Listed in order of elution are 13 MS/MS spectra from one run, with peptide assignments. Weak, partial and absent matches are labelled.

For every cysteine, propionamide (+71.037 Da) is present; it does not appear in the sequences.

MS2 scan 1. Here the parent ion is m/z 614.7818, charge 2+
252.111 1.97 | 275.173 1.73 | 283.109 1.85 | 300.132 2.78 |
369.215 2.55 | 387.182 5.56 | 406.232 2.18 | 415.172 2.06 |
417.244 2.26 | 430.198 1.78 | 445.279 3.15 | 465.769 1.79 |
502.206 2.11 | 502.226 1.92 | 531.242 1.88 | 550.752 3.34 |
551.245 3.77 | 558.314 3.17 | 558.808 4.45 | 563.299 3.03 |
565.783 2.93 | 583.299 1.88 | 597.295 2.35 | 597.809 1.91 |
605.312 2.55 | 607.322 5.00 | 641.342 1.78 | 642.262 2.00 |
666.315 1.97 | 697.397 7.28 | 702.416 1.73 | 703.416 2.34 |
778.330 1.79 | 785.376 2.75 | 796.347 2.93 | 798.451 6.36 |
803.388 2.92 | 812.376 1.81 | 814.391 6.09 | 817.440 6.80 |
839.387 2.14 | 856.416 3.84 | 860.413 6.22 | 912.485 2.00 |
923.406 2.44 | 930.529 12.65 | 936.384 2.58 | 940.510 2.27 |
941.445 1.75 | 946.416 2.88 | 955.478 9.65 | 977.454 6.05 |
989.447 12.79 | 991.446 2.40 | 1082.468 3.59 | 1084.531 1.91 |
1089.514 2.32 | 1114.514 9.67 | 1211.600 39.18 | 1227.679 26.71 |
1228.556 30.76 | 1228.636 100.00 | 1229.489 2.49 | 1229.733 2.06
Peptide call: GGHYSSAYSTAK
Posterior probability: 0.90
Not ruled out: nothing close
Modified residues: none; Mass error: -2.4 ppm; Bonds covered: 6 of 11; Residues whose order the peaks leave open: S6-Y8, S9-A11
Peak annotations: {"b3": 252.111, "y4": 406.232, "b4": 415.172, "b5": 502.206, "b7-H2O": 642.262, "y8": 814.391, "y9": 977.454, "b11": 1082.468, "y10": 1114.514, "p": 1228.556}
Likely co-fragmented peptide: NGQIDKEAVQK, charge 2, m/z 615.33; its peaks: y2 275.173, b3 300.132, y4 445.279, y6 702.416, b7 785.376, y7 817.440, b8 856.416, y8 930.529

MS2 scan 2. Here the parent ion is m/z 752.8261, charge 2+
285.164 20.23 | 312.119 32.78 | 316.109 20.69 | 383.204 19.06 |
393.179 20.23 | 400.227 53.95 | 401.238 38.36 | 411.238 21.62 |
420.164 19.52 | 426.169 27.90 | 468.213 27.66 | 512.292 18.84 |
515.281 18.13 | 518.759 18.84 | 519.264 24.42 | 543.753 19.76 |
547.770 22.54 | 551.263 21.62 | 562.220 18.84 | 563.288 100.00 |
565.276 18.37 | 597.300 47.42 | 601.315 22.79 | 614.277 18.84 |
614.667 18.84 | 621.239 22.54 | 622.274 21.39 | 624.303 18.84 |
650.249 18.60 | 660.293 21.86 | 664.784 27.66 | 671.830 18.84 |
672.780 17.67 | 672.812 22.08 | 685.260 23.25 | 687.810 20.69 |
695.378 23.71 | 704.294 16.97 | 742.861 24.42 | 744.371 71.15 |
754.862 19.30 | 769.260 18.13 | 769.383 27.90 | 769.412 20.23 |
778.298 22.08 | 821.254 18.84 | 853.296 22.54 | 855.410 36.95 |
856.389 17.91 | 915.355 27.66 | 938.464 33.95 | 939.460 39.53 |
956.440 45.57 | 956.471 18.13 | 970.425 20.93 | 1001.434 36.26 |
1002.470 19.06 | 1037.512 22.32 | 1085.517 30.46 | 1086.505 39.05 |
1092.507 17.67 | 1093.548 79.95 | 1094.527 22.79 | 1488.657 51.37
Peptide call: ASSCETYEYPQR
Posterior probability: 0.90
Not ruled out: nothing close
Modified residues: only the fixed ones; Mass error: +5.1 ppm; Bonds covered: 4 of 11; Residues whose order the peaks leave open: A1-E5, Y7-E8, P10-R12
Peak annotations: {"y2-H2O": 285.164, "y3-NH3": 383.204, "y3": 400.227, "y4": 563.288, "b6": 650.249, "y10-H2O²⁺": 664.784, "y7": 956.440}

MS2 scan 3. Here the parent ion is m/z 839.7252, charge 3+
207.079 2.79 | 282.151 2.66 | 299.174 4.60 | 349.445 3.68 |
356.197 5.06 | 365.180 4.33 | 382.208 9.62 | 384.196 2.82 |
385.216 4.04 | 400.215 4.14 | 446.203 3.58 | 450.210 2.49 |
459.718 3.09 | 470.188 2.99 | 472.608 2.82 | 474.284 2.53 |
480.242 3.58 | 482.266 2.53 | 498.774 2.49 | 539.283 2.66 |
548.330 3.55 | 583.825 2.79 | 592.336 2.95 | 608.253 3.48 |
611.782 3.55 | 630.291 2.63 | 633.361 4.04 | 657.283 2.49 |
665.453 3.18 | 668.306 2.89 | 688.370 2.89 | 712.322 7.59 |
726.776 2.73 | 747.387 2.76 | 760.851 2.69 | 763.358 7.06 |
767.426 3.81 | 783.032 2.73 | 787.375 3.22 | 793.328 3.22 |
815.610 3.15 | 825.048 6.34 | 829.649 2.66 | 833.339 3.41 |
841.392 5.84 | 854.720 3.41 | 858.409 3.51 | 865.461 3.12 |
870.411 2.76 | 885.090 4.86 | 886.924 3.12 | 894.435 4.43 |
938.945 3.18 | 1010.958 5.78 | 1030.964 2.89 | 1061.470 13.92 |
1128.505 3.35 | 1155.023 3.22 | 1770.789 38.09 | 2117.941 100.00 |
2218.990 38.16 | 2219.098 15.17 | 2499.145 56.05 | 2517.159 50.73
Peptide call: QGITPSYPQGSSWEHVSNNVCR
Posterior probability: 0.90
Not ruled out: nothing close
Modified residues: only the fixed ones; Mass error: +1.4 ppm; Bonds covered: 6 of 21; Residues whose order the peaks leave open: Q1-I3, S6-Y7, P8-W13, E14-V16, S17-R22
Peak annotations: {"b3": 299.174, "b4-H2O": 382.208, "b4": 400.215, "internal-YPQG": 446.203, "b5-NH3": 480.242, "internal-PSYPQG": 630.291, "y6": 763.358, "y17²⁺": 1010.958, "y9": 1128.505, "y15": 1770.789, "y18": 2117.941, "y19": 2218.990, "p": 2517.159}

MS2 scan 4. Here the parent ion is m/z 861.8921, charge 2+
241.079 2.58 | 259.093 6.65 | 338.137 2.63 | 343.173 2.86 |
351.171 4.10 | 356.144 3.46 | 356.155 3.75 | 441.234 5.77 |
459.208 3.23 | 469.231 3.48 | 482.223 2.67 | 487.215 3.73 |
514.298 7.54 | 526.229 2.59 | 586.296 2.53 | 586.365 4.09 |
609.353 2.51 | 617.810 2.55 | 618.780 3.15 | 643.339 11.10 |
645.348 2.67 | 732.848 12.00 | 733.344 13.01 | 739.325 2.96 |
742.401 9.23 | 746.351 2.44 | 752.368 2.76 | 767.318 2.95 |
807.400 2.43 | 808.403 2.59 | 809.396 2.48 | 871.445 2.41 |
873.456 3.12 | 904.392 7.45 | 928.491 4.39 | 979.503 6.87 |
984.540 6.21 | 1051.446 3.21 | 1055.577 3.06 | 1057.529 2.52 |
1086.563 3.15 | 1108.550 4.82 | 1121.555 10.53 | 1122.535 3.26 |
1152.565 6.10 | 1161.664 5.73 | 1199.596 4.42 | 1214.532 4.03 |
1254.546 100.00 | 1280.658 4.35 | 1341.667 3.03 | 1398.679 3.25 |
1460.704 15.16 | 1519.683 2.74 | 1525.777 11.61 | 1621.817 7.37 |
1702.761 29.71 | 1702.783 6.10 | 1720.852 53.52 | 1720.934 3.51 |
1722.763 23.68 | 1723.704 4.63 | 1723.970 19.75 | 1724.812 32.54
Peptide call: EEPIPCTAHWHFGQ
Posterior probability: 0.90
Not ruled out: nothing close
Modified residues: only the fixed ones; Mass error: +4.4 ppm; Bonds covered: 5 of 13; Residues whose order the peaks leave open: P5-H11, G13-Q14
Peak annotations: {"b2-H2O": 241.079, "b2": 259.093, "b3-H2O": 338.137, "y3": 351.171, "b3": 356.144, "a4": 441.234, "b4": 469.231, "y10-H2O²⁺": 618.780, "y12²⁺": 732.848, "y12²⁺ iso1": 733.344, "y10": 1254.546, "b12": 1519.683, "p": 1722.763}

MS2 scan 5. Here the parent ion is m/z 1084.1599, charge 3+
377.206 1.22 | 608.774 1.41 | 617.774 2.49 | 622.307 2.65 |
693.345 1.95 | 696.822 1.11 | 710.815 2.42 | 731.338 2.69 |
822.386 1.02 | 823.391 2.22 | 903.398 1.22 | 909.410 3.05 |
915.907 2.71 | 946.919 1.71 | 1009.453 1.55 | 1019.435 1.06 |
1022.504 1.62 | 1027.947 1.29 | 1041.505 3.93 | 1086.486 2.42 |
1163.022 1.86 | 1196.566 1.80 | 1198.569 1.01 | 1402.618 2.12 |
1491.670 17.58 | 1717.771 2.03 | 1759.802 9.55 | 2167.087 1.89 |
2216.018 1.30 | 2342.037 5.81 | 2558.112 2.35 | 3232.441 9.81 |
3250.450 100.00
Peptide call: EHEHVVECISWAPESSYSSISEATGSETK
Posterior probability: 0.90
Not ruled out: nothing close
Modified residues: only the fixed ones; Mass error: +5.2 ppm; Bonds covered: 12 of 28; Residues whose order the peaks leave open: E1-V6, E7-S10, P13-E14, S15-Y17, T24-S26, E27-K29
Peak annotations: {"y3": 377.206, "b10-H2O²⁺": 608.774, "b10²⁺": 617.774, "y6": 622.307, "y7": 693.345, "b11²⁺": 710.815, "b6": 731.338, "y8": 822.386, "y9": 909.410, "y18²⁺": 915.907, "y10": 1022.504, "b17²⁺": 1027.947, "y12": 1196.566, "b11-H2O": 1402.618, "b12": 1491.670, "b14": 1717.771, "y17": 1759.802, "b20": 2342.037, "b22": 2558.112, "p": 3250.450}

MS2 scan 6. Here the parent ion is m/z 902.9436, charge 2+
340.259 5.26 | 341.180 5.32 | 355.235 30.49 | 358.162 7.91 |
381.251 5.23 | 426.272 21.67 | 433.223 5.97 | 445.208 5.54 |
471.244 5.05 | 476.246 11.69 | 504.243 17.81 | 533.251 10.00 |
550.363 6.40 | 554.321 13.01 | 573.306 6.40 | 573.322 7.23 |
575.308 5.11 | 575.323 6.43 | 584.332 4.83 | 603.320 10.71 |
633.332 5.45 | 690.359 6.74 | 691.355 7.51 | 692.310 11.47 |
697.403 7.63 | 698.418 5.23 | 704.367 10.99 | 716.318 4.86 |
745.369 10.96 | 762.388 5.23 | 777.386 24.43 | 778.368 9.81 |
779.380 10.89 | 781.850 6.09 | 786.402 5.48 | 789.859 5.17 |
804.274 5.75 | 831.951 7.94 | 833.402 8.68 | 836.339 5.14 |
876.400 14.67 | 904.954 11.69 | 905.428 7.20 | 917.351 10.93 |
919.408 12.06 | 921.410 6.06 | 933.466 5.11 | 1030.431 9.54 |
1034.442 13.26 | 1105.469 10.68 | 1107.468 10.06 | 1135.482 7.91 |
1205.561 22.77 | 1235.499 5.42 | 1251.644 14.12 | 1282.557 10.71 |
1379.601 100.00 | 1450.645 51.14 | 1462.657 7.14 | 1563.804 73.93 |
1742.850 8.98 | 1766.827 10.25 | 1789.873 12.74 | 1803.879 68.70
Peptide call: LLQAPFTDCGDGPMLR
Posterior probability: 0.99
Not ruled out: nothing close
Modified residues: only the fixed ones; Mass error: +4.4 ppm; Bonds covered: 9 of 15; Residues whose order the peaks leave open: G10-D11, G12-R16
Peak annotations: {"b3": 355.235, "b4": 426.272, "y5": 573.322, "y7": 745.369, "y14²⁺": 789.859, "y8": 919.408, "y9": 1034.442, "y10": 1135.482, "y11": 1282.557, "y12": 1379.601, "y13": 1450.645}

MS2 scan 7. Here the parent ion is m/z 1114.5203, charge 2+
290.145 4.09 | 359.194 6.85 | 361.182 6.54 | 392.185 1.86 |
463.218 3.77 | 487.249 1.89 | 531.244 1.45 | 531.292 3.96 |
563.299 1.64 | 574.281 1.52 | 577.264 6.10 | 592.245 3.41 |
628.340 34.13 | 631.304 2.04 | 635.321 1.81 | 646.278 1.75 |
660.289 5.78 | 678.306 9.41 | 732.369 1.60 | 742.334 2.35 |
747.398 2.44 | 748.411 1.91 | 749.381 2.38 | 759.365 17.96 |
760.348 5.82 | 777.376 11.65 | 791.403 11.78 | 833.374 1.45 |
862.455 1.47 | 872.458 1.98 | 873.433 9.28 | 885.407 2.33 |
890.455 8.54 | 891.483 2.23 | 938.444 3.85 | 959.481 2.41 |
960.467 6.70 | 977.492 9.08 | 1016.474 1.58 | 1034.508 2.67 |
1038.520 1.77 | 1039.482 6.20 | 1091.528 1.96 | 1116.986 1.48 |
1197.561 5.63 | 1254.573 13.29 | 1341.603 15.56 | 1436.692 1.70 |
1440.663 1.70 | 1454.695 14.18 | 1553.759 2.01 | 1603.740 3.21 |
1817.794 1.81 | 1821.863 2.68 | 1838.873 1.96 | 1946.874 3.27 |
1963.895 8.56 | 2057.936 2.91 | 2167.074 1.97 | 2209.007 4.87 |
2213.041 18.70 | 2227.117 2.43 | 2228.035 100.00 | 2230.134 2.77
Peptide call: GILQGCNQMCAGYLFQPDK
Posterior probability: 0.90
Not ruled out: nothing close
Modified residues: only the fixed ones; Mass error: +1.6 ppm; Bonds covered: 7 of 18; Residues whose order the peaks leave open: G1-I2, L3-Q8, A11-Y13, L14-F15, P17-K19
Peak annotations: {"y3": 359.194, "y4": 487.249, "y6": 747.398, "b8": 885.407, "b9": 1016.474, "y9": 1038.520, "y17": 2057.936}

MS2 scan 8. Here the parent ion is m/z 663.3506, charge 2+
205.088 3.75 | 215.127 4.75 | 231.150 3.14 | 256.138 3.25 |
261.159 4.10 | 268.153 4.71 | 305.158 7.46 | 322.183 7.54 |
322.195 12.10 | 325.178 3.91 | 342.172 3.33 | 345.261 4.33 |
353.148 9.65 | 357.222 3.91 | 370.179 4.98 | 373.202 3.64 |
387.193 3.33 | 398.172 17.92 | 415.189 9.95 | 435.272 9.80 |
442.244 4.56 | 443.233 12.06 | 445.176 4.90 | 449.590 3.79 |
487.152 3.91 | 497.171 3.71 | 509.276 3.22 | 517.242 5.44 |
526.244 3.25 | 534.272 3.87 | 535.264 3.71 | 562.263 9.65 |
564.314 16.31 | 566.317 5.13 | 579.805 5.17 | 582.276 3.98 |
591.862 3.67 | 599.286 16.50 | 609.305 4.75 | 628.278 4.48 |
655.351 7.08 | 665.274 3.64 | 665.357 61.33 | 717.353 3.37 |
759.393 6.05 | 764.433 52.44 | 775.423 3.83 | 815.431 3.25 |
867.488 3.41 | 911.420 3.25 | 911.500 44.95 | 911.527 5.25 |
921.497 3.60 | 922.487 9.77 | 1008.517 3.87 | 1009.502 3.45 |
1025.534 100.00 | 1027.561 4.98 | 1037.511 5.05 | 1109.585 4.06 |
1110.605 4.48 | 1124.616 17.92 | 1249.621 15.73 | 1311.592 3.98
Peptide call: SNVNFVTEIFR
Posterior probability: 0.99
Not ruled out: nothing close
Modified residues: none; Mass error: +6.9 ppm; Bonds covered: 8 of 10; Residues whose order the peaks leave open: S1-N2, F10-R11
Peak annotations: {"internal-IF": 261.159, "y2-NH3": 305.158, "y2": 322.183, "b4-NH3": 398.172, "b4": 415.189, "y3": 435.272, "b5": 562.263, "y4": 564.314, "y5": 665.357, "y6": 764.433, "y7": 911.500, "y8-NH3": 1008.517, "y8": 1025.534, "y9": 1124.616}

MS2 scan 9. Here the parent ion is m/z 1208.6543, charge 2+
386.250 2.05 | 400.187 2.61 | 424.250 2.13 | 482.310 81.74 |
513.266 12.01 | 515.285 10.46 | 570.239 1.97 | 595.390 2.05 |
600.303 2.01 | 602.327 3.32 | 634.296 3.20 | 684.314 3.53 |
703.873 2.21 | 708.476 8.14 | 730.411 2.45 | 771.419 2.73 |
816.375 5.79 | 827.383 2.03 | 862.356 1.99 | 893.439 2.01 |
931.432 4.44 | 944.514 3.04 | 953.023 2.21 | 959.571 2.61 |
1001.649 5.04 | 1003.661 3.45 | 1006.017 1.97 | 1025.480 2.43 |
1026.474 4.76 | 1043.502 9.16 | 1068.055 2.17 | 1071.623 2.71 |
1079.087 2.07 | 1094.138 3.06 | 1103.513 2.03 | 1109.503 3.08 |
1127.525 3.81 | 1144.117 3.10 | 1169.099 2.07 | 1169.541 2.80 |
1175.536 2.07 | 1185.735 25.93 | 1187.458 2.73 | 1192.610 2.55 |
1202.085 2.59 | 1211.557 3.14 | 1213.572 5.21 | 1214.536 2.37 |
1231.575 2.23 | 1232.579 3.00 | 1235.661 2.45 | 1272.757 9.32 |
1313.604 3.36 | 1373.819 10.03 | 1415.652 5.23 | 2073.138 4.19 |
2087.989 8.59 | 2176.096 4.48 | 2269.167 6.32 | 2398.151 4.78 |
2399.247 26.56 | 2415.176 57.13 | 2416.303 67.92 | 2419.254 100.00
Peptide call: DNLGISTDNLTSPSPPVLIPPLR
Posterior probability: 0.99
Not ruled out: nothing close
Modified residues: none; Mass error: -2.9 ppm; Bonds covered: 12 of 22; Residues whose order the peaks leave open: D1-N2, L3-G4, T7-D8, N9-L10, P13-S14, P15-V17, P20-R23
Peak annotations: {"b4": 400.187, "y4": 482.310, "b5": 513.266, "y5": 595.390, "b6": 600.303, "b7-NH3": 684.314, "y6": 708.476, "b8": 816.375, "y9": 1001.649, "b10-H2O": 1025.480, "b10-NH3": 1026.474, "b10": 1043.502, "y21²⁺": 1094.138, "b11-NH3": 1127.525, "y11": 1185.735, "b12-H2O": 1213.572, "b12-NH3": 1214.536, "b12": 1231.575, "b12 iso1": 1232.579, "y12": 1272.757, "y13": 1373.819, "b14": 1415.652, "p": 2416.303}

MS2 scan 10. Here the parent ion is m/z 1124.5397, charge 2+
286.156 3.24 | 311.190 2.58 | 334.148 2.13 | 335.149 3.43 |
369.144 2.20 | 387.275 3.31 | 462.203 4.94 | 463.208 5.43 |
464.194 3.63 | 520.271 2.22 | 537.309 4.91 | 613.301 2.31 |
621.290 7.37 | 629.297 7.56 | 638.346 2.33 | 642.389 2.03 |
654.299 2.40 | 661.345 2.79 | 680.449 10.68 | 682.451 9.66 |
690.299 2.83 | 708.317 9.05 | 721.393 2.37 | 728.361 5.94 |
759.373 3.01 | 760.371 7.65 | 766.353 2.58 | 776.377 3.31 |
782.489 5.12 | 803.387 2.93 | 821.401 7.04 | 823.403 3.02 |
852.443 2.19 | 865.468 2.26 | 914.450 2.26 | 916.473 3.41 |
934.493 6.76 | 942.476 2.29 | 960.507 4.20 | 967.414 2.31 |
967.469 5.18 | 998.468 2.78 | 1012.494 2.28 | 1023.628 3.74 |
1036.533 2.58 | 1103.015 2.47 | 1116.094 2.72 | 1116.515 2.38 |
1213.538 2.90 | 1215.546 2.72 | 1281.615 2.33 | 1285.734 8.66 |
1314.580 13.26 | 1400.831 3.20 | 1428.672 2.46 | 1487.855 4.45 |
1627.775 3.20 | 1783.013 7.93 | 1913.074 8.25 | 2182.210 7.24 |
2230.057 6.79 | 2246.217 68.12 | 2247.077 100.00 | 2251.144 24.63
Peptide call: LADSSFSLLTDMDDVTQVYK
Posterior probability: 0.90
Not ruled out: nothing close
Modified residues: none; Mass error: +1.4 ppm; Bonds covered: 9 of 19; Residues whose order the peaks leave open: L1-F6, D11-M12, D14-V15, Q17-K20
Peak annotations: {"y4-NH3": 520.271, "y4": 537.309, "b6": 621.290, "y5": 638.346, "b7-H2O": 690.299, "b7": 708.317, "b8-H2O": 803.387, "b8": 821.401, "y7": 852.443, "b9-H2O": 916.473, "b9": 934.493, "y8": 967.469, "y10": 1213.538, "b12": 1281.615, "y11": 1314.580, "y14": 1627.775}

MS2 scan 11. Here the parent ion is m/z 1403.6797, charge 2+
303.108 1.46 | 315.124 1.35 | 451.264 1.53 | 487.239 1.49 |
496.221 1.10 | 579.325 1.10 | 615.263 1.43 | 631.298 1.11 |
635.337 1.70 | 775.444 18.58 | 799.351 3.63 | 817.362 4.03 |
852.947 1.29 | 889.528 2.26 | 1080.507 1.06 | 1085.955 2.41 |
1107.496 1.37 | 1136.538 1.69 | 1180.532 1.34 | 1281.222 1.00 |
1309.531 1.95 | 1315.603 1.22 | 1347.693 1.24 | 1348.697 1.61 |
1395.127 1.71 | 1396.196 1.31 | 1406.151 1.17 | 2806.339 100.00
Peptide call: ACQLGSWPTDDLTGCDLIPVQYLR
Posterior probability: 0.90
Not ruled out: nothing close
Modified residues: only the fixed ones; Mass error: -0.6 ppm; Bonds covered: 7 of 23; Residues whose order the peaks leave open: A1-L4, G5-S6, P8-T13, G14-I18, P19-V20, Y22-R24
Peak annotations: {"y3": 451.264, "b4": 487.239, "y4": 579.325, "b6": 631.298, "y6": 775.444, "b7-H2O": 799.351, "b7": 817.362, "y11": 1347.693, "y11 iso1": 1348.697, "p": 2806.339}

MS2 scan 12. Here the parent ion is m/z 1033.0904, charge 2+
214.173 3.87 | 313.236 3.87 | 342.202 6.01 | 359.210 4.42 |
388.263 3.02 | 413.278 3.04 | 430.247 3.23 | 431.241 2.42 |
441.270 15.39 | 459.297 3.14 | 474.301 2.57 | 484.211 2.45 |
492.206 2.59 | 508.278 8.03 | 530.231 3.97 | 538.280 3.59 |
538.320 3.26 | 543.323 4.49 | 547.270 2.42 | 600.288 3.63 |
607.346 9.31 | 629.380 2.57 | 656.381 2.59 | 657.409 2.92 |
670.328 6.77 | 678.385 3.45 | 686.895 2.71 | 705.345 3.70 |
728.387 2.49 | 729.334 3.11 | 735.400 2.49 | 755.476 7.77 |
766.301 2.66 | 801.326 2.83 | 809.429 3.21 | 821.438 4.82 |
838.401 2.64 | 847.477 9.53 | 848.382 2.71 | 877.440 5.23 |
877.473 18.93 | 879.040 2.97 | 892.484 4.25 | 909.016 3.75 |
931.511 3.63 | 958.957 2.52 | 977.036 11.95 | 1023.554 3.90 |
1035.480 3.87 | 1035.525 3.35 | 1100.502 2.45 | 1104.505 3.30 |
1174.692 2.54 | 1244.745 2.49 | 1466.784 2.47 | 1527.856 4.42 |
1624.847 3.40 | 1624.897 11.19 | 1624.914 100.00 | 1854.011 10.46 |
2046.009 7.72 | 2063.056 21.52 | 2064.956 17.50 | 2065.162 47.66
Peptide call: IVVEPPDAAAFTVVLLAPSR
Posterior probability: 0.90
Not ruled out: nothing close
Modified residues: none; Mass error: +2.1 ppm; Bonds covered: 9 of 19; Residues whose order the peaks leave open: I1-V3, P6-A8, A10-V13, V14-L15, P18-R20
Peak annotations: {"y3": 359.210, "a4": 413.278, "y4": 430.247, "b4": 441.270, "b5": 538.320, "y5": 543.323, "y7": 755.476, "b8": 821.438, "y17²⁺": 877.473, "b9": 892.484, "y12": 1244.745, "y15": 1527.856, "y16": 1624.914, "p": 2065.162}

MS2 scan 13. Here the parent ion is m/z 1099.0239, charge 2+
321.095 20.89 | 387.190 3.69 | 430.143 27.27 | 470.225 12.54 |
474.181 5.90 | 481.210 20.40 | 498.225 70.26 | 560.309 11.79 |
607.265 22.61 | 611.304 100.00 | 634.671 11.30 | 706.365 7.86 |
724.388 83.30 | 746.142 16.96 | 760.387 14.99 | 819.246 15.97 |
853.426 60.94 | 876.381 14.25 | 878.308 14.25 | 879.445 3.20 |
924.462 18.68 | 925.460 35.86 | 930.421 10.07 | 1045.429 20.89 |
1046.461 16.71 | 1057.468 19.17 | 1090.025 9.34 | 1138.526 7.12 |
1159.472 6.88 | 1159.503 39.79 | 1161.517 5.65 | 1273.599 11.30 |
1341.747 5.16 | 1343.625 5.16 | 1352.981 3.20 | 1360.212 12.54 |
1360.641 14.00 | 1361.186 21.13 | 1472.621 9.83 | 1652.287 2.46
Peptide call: EPRAAAAGEPEPPAASSSFQAR
Posterior probability: 0.60
Not ruled out: nothing close
Peak annotations: {"b8-H2O": 706.365, "b8": 724.388, "b9": 853.426, "y9": 924.462, "p-H2O²⁺": 1090.025, "b13": 1273.599}

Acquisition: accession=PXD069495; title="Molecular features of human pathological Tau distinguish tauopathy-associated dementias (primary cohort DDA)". The sample is from Homo sapiens. Experimental condition: material: cerebral cortex; clinical group: chronic traumatic encephalopathy; extract: sarkosyl-insoluble fraction. Proteolytic enzyme: trypsin. Instrument = timsTOF Pro.